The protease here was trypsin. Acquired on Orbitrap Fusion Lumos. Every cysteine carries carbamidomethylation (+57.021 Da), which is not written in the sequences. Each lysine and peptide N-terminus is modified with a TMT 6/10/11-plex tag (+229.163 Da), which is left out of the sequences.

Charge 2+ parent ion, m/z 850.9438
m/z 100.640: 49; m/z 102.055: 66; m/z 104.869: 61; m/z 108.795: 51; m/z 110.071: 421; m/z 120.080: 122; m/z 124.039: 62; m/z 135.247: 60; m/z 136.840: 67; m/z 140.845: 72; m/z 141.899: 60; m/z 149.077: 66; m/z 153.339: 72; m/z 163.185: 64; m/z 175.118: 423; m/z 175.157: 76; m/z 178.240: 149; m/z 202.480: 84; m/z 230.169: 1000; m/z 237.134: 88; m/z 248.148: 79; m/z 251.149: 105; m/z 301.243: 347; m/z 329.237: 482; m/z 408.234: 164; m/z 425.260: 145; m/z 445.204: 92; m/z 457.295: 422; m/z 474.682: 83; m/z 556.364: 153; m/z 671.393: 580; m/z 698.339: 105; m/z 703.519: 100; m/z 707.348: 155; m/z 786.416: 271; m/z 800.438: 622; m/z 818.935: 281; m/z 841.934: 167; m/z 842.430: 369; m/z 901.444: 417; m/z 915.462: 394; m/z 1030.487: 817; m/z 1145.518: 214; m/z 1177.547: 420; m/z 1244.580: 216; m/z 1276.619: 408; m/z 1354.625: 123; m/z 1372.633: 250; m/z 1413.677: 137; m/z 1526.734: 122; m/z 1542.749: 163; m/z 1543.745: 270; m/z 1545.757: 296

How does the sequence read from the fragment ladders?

For precursor m/z 850.9438 and charge 2+: neutral mass 1699.873 Da.

y series, C-terminal end first, starting from the mass of water plus a proton (19.018):
y1 175.118: +156.100 = R
y3 425.260: +250.142 = a gap, perhaps H + L/I
y ion 800.438: +375.178 = residues not identified by this step
y ion 915.462: +115.024 = D
y ion 1145.518: +230.056 = perhaps D + D
y ion 1244.580: +99.062 = V
y ion 1372.633: +128.053 = Q
From: last y ion; to: whole peptide (MH+); difference: 328.25 = V with the terminal +229.16

b ions in order from the N-terminus, measured from a proton (1.007):
b1 329.237: +328.230 = V with the terminal +229.16
b2 457.295: +128.058 = Q
b3 556.364: +99.069 = V
b4 671.393: +115.029 = D
b5 786.416: +115.023 = D
b6 901.444: +115.028 = D
b7 1030.487: +129.043 = E
b8 1177.547: +147.060 = F
b9 1276.619: +99.072 = V
b10 1413.677: +137.058 = H
The gap from the last b ion to the whole peptide (MH+, less water) is 269.19, which corresponds to a gap, perhaps L/I + R

The complement of y 175.118 lies 113.09 from b 1413.677: L/I

Answer: the peptide is VQVDDDEFVHIR, with calculated mass 1699.873 Da. Telling L from I takes more than these masses.

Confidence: 99%
Ions assigned:
- imm E, 102.055
- imm H, 110.071
- imm F, 120.080
- y1, 175.118
- intact tag, 230.169
- int. VH, 237.134
- int. HI, 251.149
- a1, 301.243
- b1, 329.237
- y3-NH3, 408.234
- y3, 425.260
- b2, 457.295
- b3, 556.364
- b4, 671.393
- b10-H2O^2, 698.339
- b10^2, 707.348
- b5, 786.416
- y6, 800.438
- p-H2O^2, 841.934
- p-NH3^2, 842.430
- b6, 901.444
- y7, 915.462
- b7, 1030.487
- y9, 1145.518
- b8, 1177.547
- y10, 1244.580
- b9, 1276.619
- y11-H2O, 1354.625
- y11, 1372.633
- b10, 1413.677